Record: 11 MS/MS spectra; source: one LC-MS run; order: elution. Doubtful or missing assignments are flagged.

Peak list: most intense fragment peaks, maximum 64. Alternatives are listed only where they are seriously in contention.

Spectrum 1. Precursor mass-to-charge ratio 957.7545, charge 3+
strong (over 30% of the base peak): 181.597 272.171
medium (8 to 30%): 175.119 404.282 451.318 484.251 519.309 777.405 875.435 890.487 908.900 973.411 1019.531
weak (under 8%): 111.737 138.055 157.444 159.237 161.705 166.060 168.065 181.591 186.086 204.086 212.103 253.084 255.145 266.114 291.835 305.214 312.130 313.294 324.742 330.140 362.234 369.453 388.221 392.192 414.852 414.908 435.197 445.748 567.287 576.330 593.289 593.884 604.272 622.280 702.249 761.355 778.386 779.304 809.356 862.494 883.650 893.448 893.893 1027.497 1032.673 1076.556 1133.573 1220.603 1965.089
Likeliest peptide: (+304.21)-VDGSNLEGGSQQGPST(+79.97)PPNT(+79.97)PDPR
Certainty: 0.70
Other candidates: (+304.21)-VDGSNLEGGSQQGPS(+79.97)TPPNT(+79.97)PDPR 0.25
Ions assigned, taking the likeliest candidate: 175.12 is y1; 186.09 is internal QG; 212.10 is internal PN; 255.15 is y2-NH3; 272.17 is y2; 305.21 is cleaved tag; 330.14 is internal GGSQ; 404.28 is b1; 484.25 is y4; 519.31 is b2; 567.29 is y5-H3PO4; 576.33 is b3; 702.25 is internal PPNT(+79.97)PD; 777.41 is b5; 778.39 is y7-H3PO4; 779.30 is y6; 862.49 is a6; 875.44 is y8-H3PO4; 890.49 is b6; 973.41 is y8; 1019.53 is b7; 1076.56 is b8; 1133.57 is b9; 1220.60 is b10

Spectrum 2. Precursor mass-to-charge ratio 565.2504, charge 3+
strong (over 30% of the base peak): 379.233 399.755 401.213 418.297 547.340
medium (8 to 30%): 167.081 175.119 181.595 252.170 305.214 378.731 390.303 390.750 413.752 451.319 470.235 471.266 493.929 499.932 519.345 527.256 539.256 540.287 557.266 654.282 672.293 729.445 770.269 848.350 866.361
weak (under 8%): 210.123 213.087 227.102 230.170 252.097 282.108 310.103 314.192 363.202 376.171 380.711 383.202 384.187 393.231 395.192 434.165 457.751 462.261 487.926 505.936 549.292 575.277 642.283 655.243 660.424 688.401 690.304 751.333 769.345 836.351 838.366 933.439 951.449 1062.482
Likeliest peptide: (+304.21)-LEIS(+79.97)PDSS(+79.97)PER
Certainty: 0.95
Ions assigned: 175.12 is y1; 213.09 is internal PD; 227.10 is internal PE; 305.21 is cleaved tag; 383.20 is y3-H2O; 384.19 is y3-NH3; 390.30 is a1; 401.21 is y3; 418.30 is b1; 434.17 is y7²⁺; 470.24 is y4-H3PO4; 519.35 is a2; 547.34 is b2; 557.27 is y5-H3PO4; 655.24 is y5; 660.42 is b3; 672.29 is y6-H3PO4; 729.45 is b4-H3PO4; 769.35 is y7-H3PO4; 770.27 is y6

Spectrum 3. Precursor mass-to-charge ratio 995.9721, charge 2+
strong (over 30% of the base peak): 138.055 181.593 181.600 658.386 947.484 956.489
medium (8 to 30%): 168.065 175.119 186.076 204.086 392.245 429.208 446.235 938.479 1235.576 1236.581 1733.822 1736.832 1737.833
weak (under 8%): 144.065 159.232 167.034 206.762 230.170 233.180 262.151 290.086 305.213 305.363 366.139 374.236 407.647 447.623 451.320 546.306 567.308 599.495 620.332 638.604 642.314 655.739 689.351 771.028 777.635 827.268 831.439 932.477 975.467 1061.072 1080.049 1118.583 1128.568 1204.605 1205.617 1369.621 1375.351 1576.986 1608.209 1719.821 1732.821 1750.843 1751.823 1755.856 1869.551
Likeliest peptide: (+304.21)-SGGNS(+79.97)SSSLGDIVPSSR
Certainty: 0.85
Ions assigned: 175.12 is y1; 262.15 is y2; 305.21 is cleaved tag; 392.25 is b1; 429.21 is y4-NH3; 446.24 is y4; 620.33 is b4; 658.39 is y6; 689.35 is b5-H3PO4; 1204.61 is y12; 1205.62 is y12 iso1; 1235.58 is b11-H3PO4; 1236.58 is b11-H3PO4 iso1

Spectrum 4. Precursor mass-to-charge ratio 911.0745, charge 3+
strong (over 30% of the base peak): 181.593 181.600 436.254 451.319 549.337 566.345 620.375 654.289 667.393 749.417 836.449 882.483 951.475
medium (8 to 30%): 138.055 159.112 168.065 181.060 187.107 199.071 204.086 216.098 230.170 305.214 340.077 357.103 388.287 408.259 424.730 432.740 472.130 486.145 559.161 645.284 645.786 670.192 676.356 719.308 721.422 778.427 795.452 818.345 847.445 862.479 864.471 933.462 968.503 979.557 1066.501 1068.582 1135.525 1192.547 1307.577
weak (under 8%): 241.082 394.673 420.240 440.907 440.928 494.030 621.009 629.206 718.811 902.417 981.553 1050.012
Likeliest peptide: (+304.21)-MLAESDDS(+79.97)GDEESVSQTDK(+304.21)
Certainty: 0.99
Ions assigned: 159.11 is internal SV-CO; 187.11 is internal SV; 216.10 is internal SQ; 305.21 is cleaved tag; 408.26 is a1; 432.74 is y5-H2O²⁺; 436.25 is b1; 451.32 is y1; 549.34 is b2; 566.35 is y2; 620.38 is b3; 667.39 is y3; 721.42 is a4; 749.42 is b4; 778.43 is y4-NH3; 795.45 is y4; 836.45 is b5; 864.47 is y5-H2O; 882.48 is y5; 933.46 is b6-H2O; 951.48 is b6; 981.55 is y6; 1066.50 is b7; 1068.58 is y7; 1135.53 is b8-H3PO4; 1192.55 is b9-H3PO4; 1307.58 is b10-H3PO4

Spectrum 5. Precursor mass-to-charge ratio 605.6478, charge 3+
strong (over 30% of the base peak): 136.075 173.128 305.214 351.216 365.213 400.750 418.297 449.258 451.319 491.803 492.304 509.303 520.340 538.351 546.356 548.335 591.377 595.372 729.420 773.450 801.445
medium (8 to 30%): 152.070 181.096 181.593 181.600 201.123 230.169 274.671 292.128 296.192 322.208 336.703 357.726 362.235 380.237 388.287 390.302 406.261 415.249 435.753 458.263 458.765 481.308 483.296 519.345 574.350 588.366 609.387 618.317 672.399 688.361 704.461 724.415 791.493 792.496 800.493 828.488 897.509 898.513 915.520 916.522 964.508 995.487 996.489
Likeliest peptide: (+304.21)-LQGS(+79.97)GVSLAS(+79.97)K(+304.21)
Certainty: 0.99
Ions assigned: 296.19 is y3-H3PO4²⁺; 305.21 is cleaved tag; 390.30 is a1; 418.30 is b1; 451.32 is y1; 520.34 is y2-H3PO4; 546.36 is b2; 591.38 is y3-H3PO4; 618.32 is y2; 672.40 is b4-H3PO4; 704.46 is y4-H3PO4; 729.42 is b5-H3PO4; 791.49 is y5-H3PO4; 828.49 is b6-H3PO4; 915.52 is b7-H3PO4; 995.49 is b7-H2O; 996.49 is b7-NH3

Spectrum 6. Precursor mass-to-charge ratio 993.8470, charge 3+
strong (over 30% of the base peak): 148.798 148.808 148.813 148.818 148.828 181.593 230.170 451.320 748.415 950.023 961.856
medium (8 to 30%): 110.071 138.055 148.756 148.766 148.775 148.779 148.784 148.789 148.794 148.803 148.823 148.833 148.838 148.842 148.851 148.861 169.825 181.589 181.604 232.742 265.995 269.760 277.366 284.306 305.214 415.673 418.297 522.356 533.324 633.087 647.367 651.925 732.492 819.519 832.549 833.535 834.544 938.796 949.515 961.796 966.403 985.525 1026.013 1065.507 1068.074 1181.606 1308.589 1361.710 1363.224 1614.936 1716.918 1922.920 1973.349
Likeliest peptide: (+304.21)-LDNTPAS(+79.97)PPRSPTEPSDTPIAK(+304.21)
Certainty: 0.70
Other candidates: (+304.21)-LDNTPASPPRSPTEPS(+79.97)DTPIAK(+304.21) 0.10; (+304.21)-LDNTPASPPRS(+79.97)PTEPSDTPIAK(+304.21) 0.05
Ions assigned, taking the likeliest candidate: 305.21 is cleaved tag; 418.30 is b1; 451.32 is y1; 522.36 is y2; 533.32 is b2; 647.37 is b3; 732.49 is y4; 748.42 is b4; 833.54 is y5; 834.54 is y5 iso1; 985.53 is b7-H3PO4

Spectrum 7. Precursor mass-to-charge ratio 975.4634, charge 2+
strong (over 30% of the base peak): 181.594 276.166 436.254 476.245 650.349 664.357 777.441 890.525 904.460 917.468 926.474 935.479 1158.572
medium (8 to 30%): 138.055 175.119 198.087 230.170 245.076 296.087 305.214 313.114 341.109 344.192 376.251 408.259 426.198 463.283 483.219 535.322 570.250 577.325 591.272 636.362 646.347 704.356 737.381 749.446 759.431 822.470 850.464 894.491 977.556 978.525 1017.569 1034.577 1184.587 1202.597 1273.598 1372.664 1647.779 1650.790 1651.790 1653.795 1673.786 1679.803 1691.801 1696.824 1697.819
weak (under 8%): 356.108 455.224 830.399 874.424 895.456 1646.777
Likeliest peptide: (+304.21)-MVDSLQTS(+79.97)LDAETR
Certainty: 0.80
Other candidates: (+304.21)-MVDSLQT(+79.97)SLDAETR 0.15
Ions assigned, taking the likeliest candidate: 175.12 is y1; 276.17 is y2; 305.21 is cleaved tag; 408.26 is a1; 436.25 is b1; 476.25 is y4; 535.32 is b2; 591.27 is y5; 650.35 is b3; 704.36 is y6; 737.38 is b4; 822.47 is a5; 850.46 is b5; 874.42 is y8-H3PO4; 926.47 is parent-H3PO4²⁺; 978.53 is b6; 1202.60 is y11-H3PO4

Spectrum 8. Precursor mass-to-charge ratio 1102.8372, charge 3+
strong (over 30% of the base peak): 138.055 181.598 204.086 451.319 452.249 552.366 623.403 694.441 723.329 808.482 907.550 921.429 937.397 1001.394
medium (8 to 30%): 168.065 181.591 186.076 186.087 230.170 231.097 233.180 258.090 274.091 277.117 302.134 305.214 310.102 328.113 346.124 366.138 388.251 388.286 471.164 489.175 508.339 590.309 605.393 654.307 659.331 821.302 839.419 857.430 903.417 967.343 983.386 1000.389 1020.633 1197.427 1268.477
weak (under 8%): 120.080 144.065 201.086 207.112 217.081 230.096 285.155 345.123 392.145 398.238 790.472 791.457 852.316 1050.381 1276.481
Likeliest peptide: (+304.21)-M(+15.99)SDS(+79.97)PTPC(+57.02)SGSSFEDTEALVNAATK(+304.21)
Certainty: 0.98
Ions assigned: 120.08 is Imm-F; 186.09 is internal NA; 201.09 is internal EA; 217.08 is internal DT; 230.10 is internal PC(+57.02)-CO; 231.10 is internal TE; 258.09 is internal PC(+57.02); 277.12 is internal FE; 285.16 is internal VNA; 302.13 is internal TEA; 305.21 is cleaved tag; 328.11 is internal EDT-H2O; 345.12 is internal PC(+57.02)S; 346.12 is internal EDT; 392.15 is internal FED; 398.24 is internal ALVN; 451.32 is y1; 452.25 is b1; 489.18 is internal PC(+57.02)SGS; 552.37 is y2; 590.31 is b3-CH4SO; 605.39 is y3-H2O; 623.40 is y3; 654.31 is b3; 694.44 is y4; 723.33 is b4-H3PO4; 790.47 is y5-H2O; 791.46 is y5-NH3; 808.48 is y5; 821.30 is b4; 907.55 is y6; 921.43 is b6-H3PO4; 1001.39 is b6-H2O; 1020.63 is y7; 1276.48 is b8

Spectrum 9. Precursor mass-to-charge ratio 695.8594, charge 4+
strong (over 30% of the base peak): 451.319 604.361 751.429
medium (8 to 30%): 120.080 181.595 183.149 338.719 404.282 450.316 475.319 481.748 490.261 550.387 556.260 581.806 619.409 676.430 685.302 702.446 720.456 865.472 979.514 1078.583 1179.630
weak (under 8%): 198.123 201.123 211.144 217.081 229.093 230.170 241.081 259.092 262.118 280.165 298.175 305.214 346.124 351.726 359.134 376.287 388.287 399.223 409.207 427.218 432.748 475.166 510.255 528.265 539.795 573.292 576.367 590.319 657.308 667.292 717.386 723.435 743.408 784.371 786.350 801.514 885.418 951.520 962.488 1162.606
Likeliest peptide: (+304.21)-VAEFNNVTPLSEEEVTS(+79.97)VK(+304.21)
Certainty: 0.95
Ions assigned: 120.08 is Imm-F; 183.15 is internal PL-CO; 201.12 is internal VT; 211.14 is internal PL; 217.08 is internal SE; 229.09 is internal NN; 241.08 is internal EE-H2O; 259.09 is internal EE; 262.12 is internal FN; 280.17 is internal VTP-H2O; 298.18 is internal VTP; 305.21 is cleaved tag; 346.12 is internal SEE; 376.29 is a1; 399.22 is internal TPLS; 404.28 is b1; 427.22 is internal PLSE; 451.32 is y1; 475.17 is internal SEEE; 475.32 is b2; 550.39 is y2; 556.26 is internal PLSEE; 576.37 is a3; 604.36 is b3; 619.41 is y3-H3PO4; 685.30 is internal PLSEEE; 717.39 is y3; 720.46 is y4-H3PO4; 723.44 is a4; 751.43 is b4; 865.47 is b5; 951.52 is a6; 962.49 is b6-NH3; 979.51 is b6; 1078.58 is b7; 1162.61 is b8-NH3; 1179.63 is b8

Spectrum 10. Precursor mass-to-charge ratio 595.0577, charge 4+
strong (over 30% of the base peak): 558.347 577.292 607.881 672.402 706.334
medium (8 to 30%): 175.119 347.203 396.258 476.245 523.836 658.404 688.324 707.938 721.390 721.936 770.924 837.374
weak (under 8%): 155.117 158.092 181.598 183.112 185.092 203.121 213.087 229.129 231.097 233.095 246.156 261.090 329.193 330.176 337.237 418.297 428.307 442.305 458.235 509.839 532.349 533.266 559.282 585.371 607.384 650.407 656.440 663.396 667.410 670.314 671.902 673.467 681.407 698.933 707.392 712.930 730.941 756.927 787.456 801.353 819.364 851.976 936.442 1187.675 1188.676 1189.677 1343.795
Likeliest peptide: (+304.21)-LVRPLYS(+79.97)VEVMETETAR
Certainty: 0.99
Ions assigned: 158.09 is y1-NH3; 175.12 is y1; 213.09 is internal ET-H2O; 229.13 is y2-NH3; 231.10 is internal ET; 233.10 is internal ME-CO; 246.16 is y2; 261.09 is internal ME; 329.19 is y3-H2O; 330.18 is y3-NH3; 337.24 is b3²⁺; 347.20 is y3; 418.30 is b1; 442.31 is b5²⁺; 458.24 is y4-H2O; 476.25 is y4; 523.84 is b6²⁺; 558.35 is b7-H3PO4²⁺; 559.28 is y5-H2O; 577.29 is y5; 607.88 is b8-H3PO4²⁺; 656.44 is b3-NH3; 672.40 is b9-H3PO4²⁺; 673.47 is b3; 688.32 is y6-H2O; 706.33 is y6; 721.39 is b9²⁺; 721.94 is b10-H3PO4²⁺; 770.92 is b10²⁺; 787.46 is b11-H3PO4²⁺; 819.36 is y7-H2O; 837.37 is y7; 851.98 is b12-H3PO4²⁺; 936.44 is y8; 1343.80 is b9-H3PO4

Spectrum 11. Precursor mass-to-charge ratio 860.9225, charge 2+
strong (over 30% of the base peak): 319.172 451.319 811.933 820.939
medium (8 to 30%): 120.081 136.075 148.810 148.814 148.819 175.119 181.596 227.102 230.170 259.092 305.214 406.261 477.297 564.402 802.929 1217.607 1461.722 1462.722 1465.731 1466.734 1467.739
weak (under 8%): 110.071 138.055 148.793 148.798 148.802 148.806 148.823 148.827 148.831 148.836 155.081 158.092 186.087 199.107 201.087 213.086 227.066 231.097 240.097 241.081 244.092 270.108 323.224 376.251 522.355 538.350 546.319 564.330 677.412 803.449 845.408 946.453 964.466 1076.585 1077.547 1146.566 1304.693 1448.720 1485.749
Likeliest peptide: (+304.21)-TASLTS(+79.97)AASIDGSR
Certainty: 0.50
Other candidates: (+304.21)-TASLTSAAS(+79.97)IDGSR 0.40; (+304.21)-TASLT(+79.97)SAASIDGSR 0.05
Ions assigned, taking the likeliest candidate: 158.09 is y1-NH3; 175.12 is y1; 305.21 is cleaved tag; 319.17 is y3; 406.26 is b1; 477.30 is b2; 546.32 is b3-H2O; 564.33 is b3; 677.41 is b4; 811.93 is parent-H3PO4²⁺; 845.41 is y9-H3PO4; 946.45 is y10-H3PO4; 1076.59 is b9-H3PO4; 1146.57 is y12-H3PO4; 1217.61 is y13-H3PO4; 1304.69 is b11-H3PO4

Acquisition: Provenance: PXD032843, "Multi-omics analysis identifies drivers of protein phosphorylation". The origin of the sample is Mus musculus. Experimental condition: strain: Collaborative Cross strains (mixed in multiplex); material: heart; treatment: fasted 6 hours; extract: Fe-NTA phosphopeptide enrichment; multiplexed samples: male and female mice of 58 Collaborative Cross strains plus pooled reference. Enzyme used for proteolysis: trypsin. Dissociation method: HCD.